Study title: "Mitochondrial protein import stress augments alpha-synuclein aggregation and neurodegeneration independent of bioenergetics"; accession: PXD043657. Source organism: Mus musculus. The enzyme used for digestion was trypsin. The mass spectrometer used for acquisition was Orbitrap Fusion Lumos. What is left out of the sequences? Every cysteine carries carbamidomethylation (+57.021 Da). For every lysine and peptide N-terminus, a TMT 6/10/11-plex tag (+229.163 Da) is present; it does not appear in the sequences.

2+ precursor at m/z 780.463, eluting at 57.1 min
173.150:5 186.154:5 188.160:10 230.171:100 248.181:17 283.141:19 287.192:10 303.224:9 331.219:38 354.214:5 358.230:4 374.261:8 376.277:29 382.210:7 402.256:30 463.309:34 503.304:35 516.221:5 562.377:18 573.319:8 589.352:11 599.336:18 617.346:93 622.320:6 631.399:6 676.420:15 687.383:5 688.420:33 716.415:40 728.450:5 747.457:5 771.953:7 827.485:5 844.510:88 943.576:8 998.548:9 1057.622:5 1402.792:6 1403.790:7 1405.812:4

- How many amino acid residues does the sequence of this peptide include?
  Number of residues: 11.

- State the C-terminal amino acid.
  Lysine [K].

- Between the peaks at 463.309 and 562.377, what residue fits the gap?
  Measured gap 99.068 versus residue mass 99.068: a match to valine (V).

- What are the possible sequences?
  {"TATNVPANVSK": "99%"}

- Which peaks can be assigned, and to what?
  230.17: intact tag, 283.14: internal PAN, 303.22: a1, 331.22: b1, 374.26: a2, 376.28: y1, 382.21: internal NVPA, 402.26: b2, 463.31: y2, 503.30: b3, 562.38: y3, 589.35: a4, 599.34: b4-H2O, 617.35: b4, 676.42: y4, 688.42: a5, 716.42: b5, 747.46: y5, 771.95: p-NH3^2, 827.49: y6-NH3, 844.51: y6, 943.58: y7, 998.55: b8, 1057.62: y8

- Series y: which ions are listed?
  y1, y2, y3, y4, y5, y6, y7 and y8.

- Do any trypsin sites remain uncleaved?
  No site was missed.